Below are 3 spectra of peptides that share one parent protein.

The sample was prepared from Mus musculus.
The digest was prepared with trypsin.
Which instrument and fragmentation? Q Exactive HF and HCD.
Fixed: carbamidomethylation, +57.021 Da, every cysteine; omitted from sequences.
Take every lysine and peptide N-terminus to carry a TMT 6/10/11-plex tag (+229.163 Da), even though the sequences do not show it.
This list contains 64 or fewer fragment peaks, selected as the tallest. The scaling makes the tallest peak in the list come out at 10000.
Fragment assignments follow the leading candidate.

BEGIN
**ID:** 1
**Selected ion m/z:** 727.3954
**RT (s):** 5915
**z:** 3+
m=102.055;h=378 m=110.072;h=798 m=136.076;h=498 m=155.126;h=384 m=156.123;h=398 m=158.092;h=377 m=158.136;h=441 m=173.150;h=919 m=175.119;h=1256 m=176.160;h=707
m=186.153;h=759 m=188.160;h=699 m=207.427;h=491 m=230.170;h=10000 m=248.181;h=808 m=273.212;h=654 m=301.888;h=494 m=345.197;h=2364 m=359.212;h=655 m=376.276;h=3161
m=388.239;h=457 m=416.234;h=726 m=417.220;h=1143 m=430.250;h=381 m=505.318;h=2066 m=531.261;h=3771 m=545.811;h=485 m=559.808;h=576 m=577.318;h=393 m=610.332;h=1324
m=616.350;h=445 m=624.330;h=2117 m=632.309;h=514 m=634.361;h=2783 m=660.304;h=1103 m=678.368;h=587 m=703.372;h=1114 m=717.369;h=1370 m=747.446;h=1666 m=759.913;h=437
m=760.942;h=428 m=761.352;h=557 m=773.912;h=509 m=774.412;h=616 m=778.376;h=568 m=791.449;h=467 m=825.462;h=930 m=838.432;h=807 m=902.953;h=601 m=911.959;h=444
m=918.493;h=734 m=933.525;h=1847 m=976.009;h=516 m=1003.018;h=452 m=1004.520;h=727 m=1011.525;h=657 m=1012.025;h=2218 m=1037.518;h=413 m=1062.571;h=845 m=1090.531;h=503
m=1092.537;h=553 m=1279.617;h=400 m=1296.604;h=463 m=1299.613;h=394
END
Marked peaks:
ion	m/z
y1 +K	376.276
y2 +E	505.318
y3 +E	634.361
y4 +I	747.446
y5 +W	933.525
y6 +E	1062.571
y8++ +TK	760.942
y9++ +E	825.462
y11++ +AD	918.493
b1 +D	345.197
b2 +A	416.234
b3 +D	531.261
b4 +E	660.304
b5 +T	761.352
b6++ +K	559.808
b7++ +E	624.330
b8++ +W	717.369
b9++ +I	773.912
b10++ +E	838.432
b11++ +E	902.953
y3-H2O	616.350
a2	388.239
a4	632.309
Imm-E	102.055
cleaved tag	230.170
b9++ M+1	774.412
Leading candidate: DADETKEWIEEK
Confidence: very high

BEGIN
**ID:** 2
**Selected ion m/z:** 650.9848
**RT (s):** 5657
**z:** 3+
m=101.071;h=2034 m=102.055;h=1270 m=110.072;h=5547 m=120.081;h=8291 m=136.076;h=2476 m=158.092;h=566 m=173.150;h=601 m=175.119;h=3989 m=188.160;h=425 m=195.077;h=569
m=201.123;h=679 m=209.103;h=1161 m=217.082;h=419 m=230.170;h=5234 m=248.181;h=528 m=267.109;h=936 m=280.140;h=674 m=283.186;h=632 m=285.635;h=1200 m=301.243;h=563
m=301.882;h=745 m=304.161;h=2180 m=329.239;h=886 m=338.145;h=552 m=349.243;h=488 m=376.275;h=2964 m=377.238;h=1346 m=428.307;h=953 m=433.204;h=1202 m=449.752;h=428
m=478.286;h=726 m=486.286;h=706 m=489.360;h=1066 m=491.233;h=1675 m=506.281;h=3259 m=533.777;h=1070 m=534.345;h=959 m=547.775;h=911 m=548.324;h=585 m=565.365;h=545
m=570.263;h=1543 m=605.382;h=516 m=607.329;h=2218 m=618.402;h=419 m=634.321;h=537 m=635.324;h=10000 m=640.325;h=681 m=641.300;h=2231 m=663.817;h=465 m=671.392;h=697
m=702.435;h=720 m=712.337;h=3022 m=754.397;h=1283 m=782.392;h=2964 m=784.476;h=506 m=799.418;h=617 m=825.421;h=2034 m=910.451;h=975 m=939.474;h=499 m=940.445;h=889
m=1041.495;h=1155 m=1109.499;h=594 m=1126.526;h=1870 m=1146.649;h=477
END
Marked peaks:
ion	m/z
y1 +R	175.119
y2 +E	304.161
y3 +E	433.204
y4 +H	570.263
y4++	285.635
y5 +A	641.300
y6 +A	712.337
y7 +L	825.421
y8 +D	940.445
y9 +T	1041.495
b1 +F	377.238
b2 +E	506.281
b3 +E	635.324
b4 +F	782.392
b5 +Q	910.451
b7 +TD	1126.526
y1-NH3	158.092
b7-NH3	1109.499
a1	349.243
a2	478.286
a3	607.329
a4	754.397
AH internal	209.103
TD internal	217.082
HE internal	267.109
AAH internal	280.140
AHE internal	338.145
Imm-Q	101.071
Imm-E	102.055
Imm-H	110.072
Imm-F	120.081
cleaved tag	230.170
Leading candidate: FEEFQTDLAAHEER
Confidence: very high

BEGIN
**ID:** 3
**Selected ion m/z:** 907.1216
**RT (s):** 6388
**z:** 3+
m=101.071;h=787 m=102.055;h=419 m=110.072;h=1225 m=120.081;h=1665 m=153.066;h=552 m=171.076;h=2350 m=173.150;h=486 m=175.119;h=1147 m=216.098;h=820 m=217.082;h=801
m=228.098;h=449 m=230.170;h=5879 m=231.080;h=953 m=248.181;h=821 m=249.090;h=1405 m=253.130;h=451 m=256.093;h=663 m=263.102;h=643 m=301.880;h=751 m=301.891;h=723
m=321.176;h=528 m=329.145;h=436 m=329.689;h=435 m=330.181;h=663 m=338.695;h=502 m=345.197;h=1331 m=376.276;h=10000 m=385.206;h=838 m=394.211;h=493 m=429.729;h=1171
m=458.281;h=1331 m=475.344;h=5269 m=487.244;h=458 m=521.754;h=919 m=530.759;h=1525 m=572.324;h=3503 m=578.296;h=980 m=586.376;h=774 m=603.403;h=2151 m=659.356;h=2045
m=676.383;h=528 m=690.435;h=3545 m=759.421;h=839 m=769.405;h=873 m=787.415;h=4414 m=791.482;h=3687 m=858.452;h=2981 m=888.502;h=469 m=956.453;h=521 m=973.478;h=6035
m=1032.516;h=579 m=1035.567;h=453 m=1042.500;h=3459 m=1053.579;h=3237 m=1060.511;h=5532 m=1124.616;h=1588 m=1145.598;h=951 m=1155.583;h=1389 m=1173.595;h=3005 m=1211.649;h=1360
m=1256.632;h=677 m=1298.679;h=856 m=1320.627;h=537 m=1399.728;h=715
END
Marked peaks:
ion	m/z
y1 +K	376.276
y2 +V	475.344
y3 +Q	603.403
y4 +S	690.435
y5 +T	791.482
y7 +FD	1053.579
y8 +A	1124.616
y9 +S	1211.649
y10 +S	1298.679
y11 +T	1399.728
b1 +D	345.197
b2 +L	458.281
b3 +N	572.324
b4 +S	659.356
b5 +Q	787.415
b6 +A	858.452
b7 +D	973.478
b8 +S	1060.511
b9 +L	1173.595
b10 +M(+15.99)	1320.627
y3-NH3	586.376
y6-H2O	888.502
y7-H2O	1035.567
b5-H2O	769.405
b7-NH3	956.453
b8-H2O	1042.500
b9-H2O	1155.583
b10-CH4SO	1256.632
a5	759.421
a8	1032.516
a9	1145.598
SQ internal	216.098
DT internal	217.082
M(+15.99)T-H2O internal	231.080
M(+15.99)T internal	249.090
FD internal	263.102
Imm-Q	101.071
Imm-F	120.081
cleaved tag	230.170
Leading candidate: DLNSQADSLM(+15.99)TSSAFDTSQVK
Confidence: very high

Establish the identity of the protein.
Spectrin alpha chain, non-erythrocytic 1 (Sptan1, P16546).